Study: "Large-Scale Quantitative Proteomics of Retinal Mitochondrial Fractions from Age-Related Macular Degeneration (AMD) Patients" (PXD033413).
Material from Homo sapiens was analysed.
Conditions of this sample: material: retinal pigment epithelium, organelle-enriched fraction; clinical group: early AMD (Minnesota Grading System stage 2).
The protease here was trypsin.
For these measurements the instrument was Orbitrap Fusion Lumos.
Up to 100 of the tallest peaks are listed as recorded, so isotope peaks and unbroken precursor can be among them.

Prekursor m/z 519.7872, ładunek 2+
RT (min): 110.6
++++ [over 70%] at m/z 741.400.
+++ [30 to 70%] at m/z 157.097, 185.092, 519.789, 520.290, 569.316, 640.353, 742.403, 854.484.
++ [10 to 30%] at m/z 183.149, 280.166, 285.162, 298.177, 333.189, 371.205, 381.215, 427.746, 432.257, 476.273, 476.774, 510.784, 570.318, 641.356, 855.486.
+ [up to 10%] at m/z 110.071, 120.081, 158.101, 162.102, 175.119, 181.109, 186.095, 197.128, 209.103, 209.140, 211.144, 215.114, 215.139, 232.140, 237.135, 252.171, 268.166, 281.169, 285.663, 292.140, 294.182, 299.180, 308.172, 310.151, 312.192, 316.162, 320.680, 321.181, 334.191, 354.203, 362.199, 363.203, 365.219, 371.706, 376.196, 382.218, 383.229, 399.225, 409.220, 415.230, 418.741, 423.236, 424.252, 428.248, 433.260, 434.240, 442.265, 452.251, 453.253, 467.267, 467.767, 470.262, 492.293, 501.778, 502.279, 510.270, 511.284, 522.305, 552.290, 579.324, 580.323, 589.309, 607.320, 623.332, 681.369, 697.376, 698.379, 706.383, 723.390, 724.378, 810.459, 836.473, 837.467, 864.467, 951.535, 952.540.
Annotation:
110.071: imm(H)
157.097: a2
158.101: a2 13C
175.119: y1
181.109: int(AH-CO)
183.149: int(PL-CO)
185.092: b2
186.095: b2 13C
197.128: int(LT-H2O)
209.103: int(AH)
209.140: int(HV-CO)
211.144: int(PL)
215.114: y2-NH3
215.139: int(LT)
232.140: y2
237.135: int(HV)
280.166: b3-H2O
281.169: b3-H2O 13C
285.162: y5 2+
285.663: y5 2+ 13C
292.140: int(TAH-H2O)
294.182: int(PLT-H2O)
298.177: b3
299.180: b3 13C
308.172: int(AHV)
310.151: int(TAH)
312.192: int(PLT)
316.162: y3-NH3
320.680: y6 2+
321.181: y6 2+ 13C
333.189: y3
334.191: y3 13C
362.199: y7-H2O 2+
371.205: y7 2+
371.706: y7 2+ 13C
381.215: b4-H2O
382.218: b4-H2O 13C
383.229: int(PLTA)
399.225: b4
409.220: int(TAHV)
415.230: y4-NH3
418.741: y8-H2O 2+
423.236: int(LTAH)
427.746: y8 2+
428.248: y8 2+ 13C
432.257: y4
433.260: y4 13C
442.265: a5
452.251: b5-H2O
453.253: b5-H2O 13C
467.267: y9-H2O 2+
467.767: y9-H2O 2+ 13C
470.262: b5
476.273: y9 2+
476.774: y9 2+ 13C
510.784: parent-H2O 2+
511.284: parent-H2O 2+ 13C
519.789: parent 2+
520.290: int(PLTAH)
552.290: y5-NH3
569.316: y5
570.318: y5 13C
579.324: a6
580.323: a6 13C
589.309: b6-H2O
607.320: b6
623.332: y6-NH3
640.353: y6
641.356: y6 13C
706.383: b7
723.390: y7-H2O
724.378: y7-NH3
741.400: y7
742.403: y7 13C
836.473: y8-H2O
854.484: y8
855.486: y8 13C
864.467: b9
951.535: y9
952.540: y9 13C
Proposed sequence: SPLTAHVTGR
Confidence in the match: almost certain
Mods: none
Elemental formula: C44H75N15O14
Precursor error: -1.9 ppm
Matched intensity: 95%
Cleavages seen: 9 of 9
From protein: Retinoid isomerohydrolase (RPE65, Q16518)
Specificity: one end was not made by the enzyme